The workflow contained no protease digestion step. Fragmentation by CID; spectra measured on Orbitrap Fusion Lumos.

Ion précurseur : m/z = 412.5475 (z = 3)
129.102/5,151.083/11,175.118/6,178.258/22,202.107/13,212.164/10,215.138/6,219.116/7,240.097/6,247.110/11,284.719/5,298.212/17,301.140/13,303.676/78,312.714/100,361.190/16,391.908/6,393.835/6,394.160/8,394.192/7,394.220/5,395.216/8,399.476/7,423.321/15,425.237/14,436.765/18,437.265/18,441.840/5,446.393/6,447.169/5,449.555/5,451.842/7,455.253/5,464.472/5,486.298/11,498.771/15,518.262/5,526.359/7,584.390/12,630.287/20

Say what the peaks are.
175.118: y1
240.097: b2
303.676: y4(2+)
361.190: y5(2+)
425.237: y6(2+)
498.771: y7(2+)
630.287: b5

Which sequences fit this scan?
[Gln->pyro-Glu]-QQFKDFQRR (confidence 0.99)

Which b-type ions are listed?
b2 and b5.

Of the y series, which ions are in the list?
y1, y4, y5, y6 and y7.